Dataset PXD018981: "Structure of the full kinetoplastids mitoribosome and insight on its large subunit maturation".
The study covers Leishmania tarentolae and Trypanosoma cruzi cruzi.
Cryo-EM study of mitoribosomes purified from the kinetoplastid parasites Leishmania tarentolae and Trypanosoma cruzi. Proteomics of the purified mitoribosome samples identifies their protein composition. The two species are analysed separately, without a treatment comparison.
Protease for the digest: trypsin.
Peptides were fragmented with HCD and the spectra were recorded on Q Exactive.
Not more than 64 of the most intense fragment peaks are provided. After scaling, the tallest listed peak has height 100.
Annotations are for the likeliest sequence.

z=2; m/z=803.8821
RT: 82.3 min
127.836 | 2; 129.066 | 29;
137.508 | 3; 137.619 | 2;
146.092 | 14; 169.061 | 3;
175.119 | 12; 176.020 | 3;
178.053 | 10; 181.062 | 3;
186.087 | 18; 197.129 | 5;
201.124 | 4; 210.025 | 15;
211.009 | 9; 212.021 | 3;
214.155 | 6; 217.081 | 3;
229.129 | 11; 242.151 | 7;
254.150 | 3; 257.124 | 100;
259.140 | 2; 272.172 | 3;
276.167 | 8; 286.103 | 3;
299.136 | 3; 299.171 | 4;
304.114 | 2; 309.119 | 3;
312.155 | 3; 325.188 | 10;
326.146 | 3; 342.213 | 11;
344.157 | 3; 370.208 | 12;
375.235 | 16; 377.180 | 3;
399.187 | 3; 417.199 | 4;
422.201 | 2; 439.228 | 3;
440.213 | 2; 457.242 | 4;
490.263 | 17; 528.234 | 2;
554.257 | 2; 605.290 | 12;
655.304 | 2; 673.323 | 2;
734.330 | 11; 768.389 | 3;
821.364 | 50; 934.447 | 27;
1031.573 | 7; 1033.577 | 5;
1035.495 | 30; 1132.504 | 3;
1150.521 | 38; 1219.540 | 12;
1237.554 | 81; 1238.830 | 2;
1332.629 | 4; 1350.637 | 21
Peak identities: 175.119 [y1], 276.167 [y2], 375.235 [y3], 490.263 [y4], 605.290 [y5], 734.330 [y6], 821.364 [y7], 934.447 [y8], 1035.495 [y9], 1150.521 [y10], 1237.554 [y11], 1350.637 [y12], 129.066 [b2], 257.124 [b3], 370.208 [b4], 457.242 [b5], 259.140 [y2-NH3], 1132.504 [y10-H2O], 1219.540 [y11-H2O], 1332.629 [y12-H2O], 439.228 [b5-H2O], 440.213 [b5-NH3], 554.257 [b6-H2O], 655.304 [b7-H2O], 768.389 [b8-H2O], 229.129 [a3], 342.213 [a4], 186.087 [GQ internal], 201.124 [LS internal], 214.155 [QL-CO internal], 217.081 [DT internal], 242.151 [QL internal], 286.103 [SDT-H2O internal], 299.171 [GQL internal], 304.114 [SDT internal], 417.199 [LSDT internal]
Top hit: AGQLSDTLSEDDVTR (0.99)
Mods: none
Elemental formula: C64H107N19O29
Calculated mass: 1605.7482 Da
Precursor error: +0.9 ppm
Backbone bonds with an ion: 13 of 14
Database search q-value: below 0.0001
Protein: Uncharacterized protein (LtaPh_0202800, A0A640K837)
Location: 1027-1041
Organism: Leishmania tarentolae
Observed mass: 1605.750 Da